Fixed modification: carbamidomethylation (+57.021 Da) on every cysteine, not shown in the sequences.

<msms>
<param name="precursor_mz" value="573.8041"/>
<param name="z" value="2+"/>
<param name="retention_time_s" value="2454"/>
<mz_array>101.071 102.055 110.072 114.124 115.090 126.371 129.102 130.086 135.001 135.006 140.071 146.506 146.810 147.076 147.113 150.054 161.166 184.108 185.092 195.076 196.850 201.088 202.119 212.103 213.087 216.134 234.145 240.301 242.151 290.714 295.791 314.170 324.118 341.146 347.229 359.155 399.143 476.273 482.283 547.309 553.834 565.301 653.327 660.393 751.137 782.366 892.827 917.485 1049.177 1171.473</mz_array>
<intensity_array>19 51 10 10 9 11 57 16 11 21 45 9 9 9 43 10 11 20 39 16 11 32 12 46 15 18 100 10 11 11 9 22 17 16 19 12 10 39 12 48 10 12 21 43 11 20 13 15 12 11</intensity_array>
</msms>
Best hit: QTEQLAELSK
Certainty: 0.99
PTMs: none | Elemental formula: C48H83N13O19 | Theoretical neutral mass: 1145.5928 Da | Cleavages seen: 8 of 9 | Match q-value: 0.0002 | Protein's organism: Mus musculus | Residues whose order the peaks leave open: Q1-T2
What each peak is:
147.113  y1
234.145  y2
347.229  y3
476.273  y4
547.309  y5
660.393  y6
917.485  y8
359.155  b3
129.102  y1-H2O
130.086  y1-NH3
216.134  y2-H2O
212.103  b2-H2O
213.087  b2-NH3
341.146  b3-H2O
653.327  b6-H2O
782.366  b7-H2O
101.071  a1
202.119  a2
201.088  int(AE)
242.151  int(QL)
314.170  int(LAE)
102.055  Imm-E

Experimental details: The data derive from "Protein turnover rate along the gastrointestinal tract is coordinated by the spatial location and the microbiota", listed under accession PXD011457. Biological source: Mus musculus. Recorded for this sample: fraction: SAX fraction pH 11. Digestion of the proteins employed trypsin. Dissociation method: HCD.